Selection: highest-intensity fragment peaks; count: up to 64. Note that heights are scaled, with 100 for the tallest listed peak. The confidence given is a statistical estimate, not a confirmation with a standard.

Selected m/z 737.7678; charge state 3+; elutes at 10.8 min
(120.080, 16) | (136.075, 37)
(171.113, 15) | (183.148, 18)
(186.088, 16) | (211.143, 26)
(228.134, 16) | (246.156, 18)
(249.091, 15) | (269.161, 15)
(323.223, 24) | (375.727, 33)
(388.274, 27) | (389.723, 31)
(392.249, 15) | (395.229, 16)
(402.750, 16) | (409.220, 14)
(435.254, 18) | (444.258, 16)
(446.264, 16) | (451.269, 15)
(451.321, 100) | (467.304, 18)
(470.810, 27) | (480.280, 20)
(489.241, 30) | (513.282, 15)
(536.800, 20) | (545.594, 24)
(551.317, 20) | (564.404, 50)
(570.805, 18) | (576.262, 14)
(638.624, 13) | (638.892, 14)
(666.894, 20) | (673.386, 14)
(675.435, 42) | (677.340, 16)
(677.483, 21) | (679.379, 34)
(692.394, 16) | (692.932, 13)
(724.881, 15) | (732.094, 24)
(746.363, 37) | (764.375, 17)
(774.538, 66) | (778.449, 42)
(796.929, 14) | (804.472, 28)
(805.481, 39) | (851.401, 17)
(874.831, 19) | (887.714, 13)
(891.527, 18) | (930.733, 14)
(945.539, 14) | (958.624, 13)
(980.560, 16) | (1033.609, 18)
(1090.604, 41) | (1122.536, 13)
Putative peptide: [TMTpro]-SLGIETAGGVM[Oxidation]TPLIK[TMTpro]
Probability: 99%
Elemental formula: C86[13C]14H173N19[15N]4O29S; Theoretical neutral mass: 2210.2841 Da; Precursor error: -1.2 ppm; Matched intensity: 28%; Observed mass: 2210.282 Da
Matched peaks:
  186.088 internal AGG
  392.249 b1
  451.321 y1
  564.404 y2
  675.435 b4
  677.483 y3
  732.094 p-NH3+++
  774.538 y4
  804.472 b5
  958.624 y6-CH4SO
  1090.604 b9

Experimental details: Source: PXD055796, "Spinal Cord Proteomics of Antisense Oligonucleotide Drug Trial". Material from Homo sapiens was analysed. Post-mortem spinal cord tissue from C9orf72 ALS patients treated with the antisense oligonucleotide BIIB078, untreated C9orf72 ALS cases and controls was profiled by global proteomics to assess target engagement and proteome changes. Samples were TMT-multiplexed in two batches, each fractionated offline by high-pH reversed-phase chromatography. Digestion was done with trypsin. Acquisition: HCD on Orbitrap Astral.